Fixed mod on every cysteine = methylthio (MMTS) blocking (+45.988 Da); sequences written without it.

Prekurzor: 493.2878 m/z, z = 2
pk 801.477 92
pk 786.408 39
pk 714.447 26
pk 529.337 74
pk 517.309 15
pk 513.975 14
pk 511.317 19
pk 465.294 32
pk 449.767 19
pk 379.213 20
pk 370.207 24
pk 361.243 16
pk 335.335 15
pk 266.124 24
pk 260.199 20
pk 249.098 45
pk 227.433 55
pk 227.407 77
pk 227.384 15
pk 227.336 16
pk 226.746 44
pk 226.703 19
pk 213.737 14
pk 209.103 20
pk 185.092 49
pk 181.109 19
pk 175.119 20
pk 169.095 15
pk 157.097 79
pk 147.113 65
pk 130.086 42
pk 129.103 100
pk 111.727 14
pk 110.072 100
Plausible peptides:
1. SPSGKPATLK (confidence 0.99)
Chemical formula: C43H76N12O14
Calculated mass: 984.5604 Da
Residues whose order the peaks leave open: G4-K5, P6-A7
Ion assignments:
- y1, 147.113
- y2, 260.199
- y3, 361.243
- y5, 529.337
- y7, 714.447
- y8, 801.477
- y9^2+, 449.767
- b2, 185.092
- y1-H2O, 129.103
- y1-NH3, 130.086
- y5-H2O, 511.317
- a2, 157.097
- int PSGK, 370.207

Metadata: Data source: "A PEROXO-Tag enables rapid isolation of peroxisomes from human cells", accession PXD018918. The sample was prepared from Homo sapiens. Experimental condition: strain: HEK293T; material: whole-cell lysate; extract: none (whole-cell digest); pool: Control-PEROXO and HA-PEROXO cells combined, high pH fractionated. Digest: trypsin. Spectra were acquired on Q Exactive HF-X.